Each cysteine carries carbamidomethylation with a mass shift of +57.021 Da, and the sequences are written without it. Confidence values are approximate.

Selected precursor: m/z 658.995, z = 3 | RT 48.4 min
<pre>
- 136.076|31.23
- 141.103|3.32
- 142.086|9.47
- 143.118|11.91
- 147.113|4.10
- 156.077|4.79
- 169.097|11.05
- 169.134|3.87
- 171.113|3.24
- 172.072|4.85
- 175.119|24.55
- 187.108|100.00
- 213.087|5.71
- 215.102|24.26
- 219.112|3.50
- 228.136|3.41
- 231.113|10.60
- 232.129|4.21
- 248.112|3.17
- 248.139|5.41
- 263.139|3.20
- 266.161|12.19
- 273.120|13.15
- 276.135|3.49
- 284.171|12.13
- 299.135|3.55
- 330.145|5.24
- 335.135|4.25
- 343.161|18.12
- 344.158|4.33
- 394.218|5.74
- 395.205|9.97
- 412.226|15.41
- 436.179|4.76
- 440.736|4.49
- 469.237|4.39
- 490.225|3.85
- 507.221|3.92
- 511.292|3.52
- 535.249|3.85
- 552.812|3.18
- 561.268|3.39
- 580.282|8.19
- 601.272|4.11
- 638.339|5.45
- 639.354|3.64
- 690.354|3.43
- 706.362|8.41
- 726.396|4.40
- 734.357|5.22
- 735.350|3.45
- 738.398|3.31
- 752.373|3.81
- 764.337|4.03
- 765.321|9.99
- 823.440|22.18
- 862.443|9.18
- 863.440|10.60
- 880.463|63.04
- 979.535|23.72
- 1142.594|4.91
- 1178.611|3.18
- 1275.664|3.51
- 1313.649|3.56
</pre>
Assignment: DVQFATGNYVGPSNIQHK - 99%
PTMs: none
Monoisotopic mass: 1973.9595 Da
Cleavages seen: 14 of 17
Source protein: Acetolactate synthase (HYPDE_33398, U3GML9)
Neutral mass: 1973.963 Da
Peaks accounted for:
| m/z | ion |
|---|---|
| 187.108 | a(2) |
| 880.463 | y(8) |
| 136.076 | imm(Y) |
| 215.102 | b(2) |
| 979.535 | y(9) |
| 823.440 | y(7) |
| 343.161 | b(3) |
| 412.226 | y(3) |
| 273.120 | int. TGN |
| 266.161 | y(2)-H2O |
| 284.171 | y(2) |
| 863.440 | y(8)-NH3 |
| 395.205 | y(3)-NH3 |
| 862.443 | y(8)-H2O |
| 394.218 | y(3)-H2O |
| 248.139 | int. QF-CO |
| 734.357 | y(14)-H2O²⁺ |
| 1142.594 | y(10) |
| 172.072 | int. GN |
| 436.179 | int. TGNY |
| 440.736 | y(8)²⁺ |
| 726.396 | y(6) |
| 344.158 | int. ATGN |
| 335.135 | int. GNY |
| 147.113 | y(1) |
| 490.225 | b(4) |
| 639.354 | y(5) |
| 1313.649 | y(12) |
| 299.135 | int. PSN |
| 219.112 | int. FA |
| 276.135 | int. QF |
| 228.136 | int. VQ |
| 561.268 | b(5) |
| 263.139 | int. YV |

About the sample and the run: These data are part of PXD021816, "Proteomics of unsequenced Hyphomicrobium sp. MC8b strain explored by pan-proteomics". The sample material stems from Hyphomicrobium sp. MC8b. Recorded for this sample: strain: MC8b; material: cells; medium: mineral minimal medium; time: exponential phase; genome: PRJEB40967. Protein cleavage by trypsin. Data were collected on Q Exactive HF.